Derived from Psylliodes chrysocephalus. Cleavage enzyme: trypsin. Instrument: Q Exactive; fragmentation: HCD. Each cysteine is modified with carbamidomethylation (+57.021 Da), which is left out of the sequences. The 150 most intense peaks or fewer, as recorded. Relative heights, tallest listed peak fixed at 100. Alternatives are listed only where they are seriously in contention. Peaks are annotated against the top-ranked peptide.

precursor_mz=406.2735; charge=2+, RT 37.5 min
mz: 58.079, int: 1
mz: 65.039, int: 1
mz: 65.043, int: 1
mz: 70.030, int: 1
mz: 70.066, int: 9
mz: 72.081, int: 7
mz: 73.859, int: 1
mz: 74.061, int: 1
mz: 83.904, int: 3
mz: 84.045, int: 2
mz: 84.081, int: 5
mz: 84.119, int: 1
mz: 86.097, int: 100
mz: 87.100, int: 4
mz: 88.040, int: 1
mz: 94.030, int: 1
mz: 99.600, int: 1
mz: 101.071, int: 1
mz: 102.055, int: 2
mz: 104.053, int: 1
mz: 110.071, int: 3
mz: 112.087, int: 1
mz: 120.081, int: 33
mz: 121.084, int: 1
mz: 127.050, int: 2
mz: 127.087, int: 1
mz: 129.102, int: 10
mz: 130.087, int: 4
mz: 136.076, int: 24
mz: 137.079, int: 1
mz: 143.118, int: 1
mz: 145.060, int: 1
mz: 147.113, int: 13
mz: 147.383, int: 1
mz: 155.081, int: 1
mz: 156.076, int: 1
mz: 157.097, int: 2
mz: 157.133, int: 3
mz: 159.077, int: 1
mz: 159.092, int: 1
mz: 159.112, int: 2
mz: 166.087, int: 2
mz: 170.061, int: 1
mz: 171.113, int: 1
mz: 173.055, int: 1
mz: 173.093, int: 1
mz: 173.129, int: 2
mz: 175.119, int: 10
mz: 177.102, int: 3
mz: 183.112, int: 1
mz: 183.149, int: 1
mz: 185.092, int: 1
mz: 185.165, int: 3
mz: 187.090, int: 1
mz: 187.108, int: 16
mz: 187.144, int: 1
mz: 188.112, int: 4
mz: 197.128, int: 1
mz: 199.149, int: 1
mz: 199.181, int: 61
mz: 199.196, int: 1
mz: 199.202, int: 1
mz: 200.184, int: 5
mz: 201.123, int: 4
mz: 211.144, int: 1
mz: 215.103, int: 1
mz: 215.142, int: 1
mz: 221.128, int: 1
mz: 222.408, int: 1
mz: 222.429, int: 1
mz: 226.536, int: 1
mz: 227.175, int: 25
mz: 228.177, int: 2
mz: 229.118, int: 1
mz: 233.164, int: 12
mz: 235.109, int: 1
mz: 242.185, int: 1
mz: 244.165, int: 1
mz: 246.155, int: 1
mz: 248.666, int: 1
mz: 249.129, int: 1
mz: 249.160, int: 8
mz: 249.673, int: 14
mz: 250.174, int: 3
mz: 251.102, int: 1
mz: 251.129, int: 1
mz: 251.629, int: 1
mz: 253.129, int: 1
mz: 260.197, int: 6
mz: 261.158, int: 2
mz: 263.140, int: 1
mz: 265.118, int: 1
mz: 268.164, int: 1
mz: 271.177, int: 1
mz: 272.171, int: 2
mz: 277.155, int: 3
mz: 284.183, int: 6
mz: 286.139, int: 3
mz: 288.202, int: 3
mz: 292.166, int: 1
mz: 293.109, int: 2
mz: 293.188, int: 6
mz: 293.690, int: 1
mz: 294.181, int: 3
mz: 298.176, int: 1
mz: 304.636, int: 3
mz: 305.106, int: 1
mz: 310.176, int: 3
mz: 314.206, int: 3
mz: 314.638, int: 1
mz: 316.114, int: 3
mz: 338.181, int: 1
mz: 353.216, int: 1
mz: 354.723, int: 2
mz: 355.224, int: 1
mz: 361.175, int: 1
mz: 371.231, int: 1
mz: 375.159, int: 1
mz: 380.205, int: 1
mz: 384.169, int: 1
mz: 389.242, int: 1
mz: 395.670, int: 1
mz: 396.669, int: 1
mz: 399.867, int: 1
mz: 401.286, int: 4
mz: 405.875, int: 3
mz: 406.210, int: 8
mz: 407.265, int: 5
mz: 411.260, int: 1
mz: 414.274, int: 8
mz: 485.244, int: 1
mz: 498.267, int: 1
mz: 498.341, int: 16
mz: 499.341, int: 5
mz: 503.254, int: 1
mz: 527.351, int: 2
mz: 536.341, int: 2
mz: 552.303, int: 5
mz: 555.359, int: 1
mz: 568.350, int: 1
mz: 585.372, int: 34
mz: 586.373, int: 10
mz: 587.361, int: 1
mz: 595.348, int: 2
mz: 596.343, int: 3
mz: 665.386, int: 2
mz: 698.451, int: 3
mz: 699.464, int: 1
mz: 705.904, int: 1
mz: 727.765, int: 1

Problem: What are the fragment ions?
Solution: 175.119 y(1) +R, 288.202 y(2) +L, 401.286 y(3) +I, 498.341 y(4) +P, 249.673 y(4) 2+, 585.372 y(5) +S, 293.188 y(5) 2+, 698.451 y(6) +L, 227.175 b(2) +LL, 314.206 b(3) +S, 411.260 b(4) +P, 271.177 y(2)-NH3, 568.350 y(5)-NH3, 284.183 y(5)-H2O 2+, 199.181 a(2), 157.097 int(SP-CO), 173.129 int(LS-CO), 183.112 int(LS-H2O), 183.149 int(PI-CO), 185.092 int(SP), 201.123 int(LS), 211.144 int(PI), 298.176 int(LSP), 70.066 Imm-P, 86.097 Imm-L/I, 112.087 Imm-R-NH3, 87.100 Imm-L/I M+1, 200.184 a(2) M+1, 228.177 b(2) M+1, 250.174 y(4) 2+ M+1, 293.690 y(5) 2+ M+1, 499.341 y(4) M+1, 586.373 y(5) M+1

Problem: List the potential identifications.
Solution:
  LLSPILR - 99%

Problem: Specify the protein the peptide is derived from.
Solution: Nuclear pore membrane glycoprotein 210 (PSYICH_LOCUS1502, A0A9P0G5D1), residues 1161 to 1167; the same sequence is also encoded elsewhere (other genes: 1).